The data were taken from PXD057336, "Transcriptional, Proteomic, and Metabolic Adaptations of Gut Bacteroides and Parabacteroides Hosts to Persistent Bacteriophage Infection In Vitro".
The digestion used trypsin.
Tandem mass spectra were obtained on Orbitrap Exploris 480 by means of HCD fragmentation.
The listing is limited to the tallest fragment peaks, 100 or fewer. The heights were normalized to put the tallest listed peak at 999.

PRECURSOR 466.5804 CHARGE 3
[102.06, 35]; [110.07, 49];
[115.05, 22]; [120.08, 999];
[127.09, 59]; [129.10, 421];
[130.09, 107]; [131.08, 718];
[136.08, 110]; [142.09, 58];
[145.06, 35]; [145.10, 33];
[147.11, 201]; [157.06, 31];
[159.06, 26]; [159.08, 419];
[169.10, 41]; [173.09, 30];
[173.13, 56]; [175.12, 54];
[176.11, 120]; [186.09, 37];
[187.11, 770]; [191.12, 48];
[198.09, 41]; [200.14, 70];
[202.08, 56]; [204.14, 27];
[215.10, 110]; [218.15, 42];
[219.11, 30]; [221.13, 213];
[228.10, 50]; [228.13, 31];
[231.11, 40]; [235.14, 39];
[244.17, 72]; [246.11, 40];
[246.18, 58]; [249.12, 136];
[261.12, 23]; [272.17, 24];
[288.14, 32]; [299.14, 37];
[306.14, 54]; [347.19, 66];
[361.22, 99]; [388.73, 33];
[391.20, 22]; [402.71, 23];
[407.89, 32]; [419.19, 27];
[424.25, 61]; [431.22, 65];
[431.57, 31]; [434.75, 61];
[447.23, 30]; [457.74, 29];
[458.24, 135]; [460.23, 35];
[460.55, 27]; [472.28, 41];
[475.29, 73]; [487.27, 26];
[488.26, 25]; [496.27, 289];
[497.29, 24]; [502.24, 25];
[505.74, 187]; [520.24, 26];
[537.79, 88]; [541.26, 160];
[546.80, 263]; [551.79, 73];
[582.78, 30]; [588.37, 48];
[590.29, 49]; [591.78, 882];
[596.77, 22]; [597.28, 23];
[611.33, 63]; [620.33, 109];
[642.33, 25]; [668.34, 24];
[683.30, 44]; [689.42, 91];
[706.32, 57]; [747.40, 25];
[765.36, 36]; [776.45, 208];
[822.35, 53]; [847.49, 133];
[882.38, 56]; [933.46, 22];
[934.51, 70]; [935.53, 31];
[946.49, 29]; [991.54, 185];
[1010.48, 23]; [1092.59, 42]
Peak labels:
* 147.11 = y1 +K
* 347.19 = y3 +AE
* 475.29 = y4 +K
* 588.37 = y5 +I
* 689.42 = y6 +T
* 776.45 = y7 +S
* 388.73 = y7^2
* 847.49 = y8 +A
* 424.25 = y8^2
* 934.51 = y9 +S
* 991.54 = y10 +G
* 496.27 = y10^2
* 1092.59 = y11 +T
* 546.80 = y11^2
* 620.33 = y12^2 +F
* 159.08 = b2 +SA
* 306.14 = b3 +F
* 129.10 = y1-18
* 130.09 = y1-17
* 487.27 = y10-18^2
* 537.79 = y11-18^2
* 611.33 = y12-18^2
* 288.14 = b3-18
* 131.08 = a2
* 145.06 = int GS
* 191.12 = int AF-28
* 200.14 = int KA
* 219.11 = int AF
* 221.13 = int FT-28
* 228.10 = int TGS-18
* 231.11 = int FT-18
* 246.11 = int TGS
* 249.12 = int FT
* 102.06 = immonium E
* 120.08 = immonium F
Proposed sequence: SAFTGSASTIKAEK (0.98)
Elemental formula: C60H100N16O22 | Calculated mass: 1396.7198 Da | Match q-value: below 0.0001 | Protein: TonB-dependent receptor (DWX27_11325, A0AAQ0LNQ0) | Protein positions: 37-50 | Order not fixed by the main ion series: S1-A2, A12-E13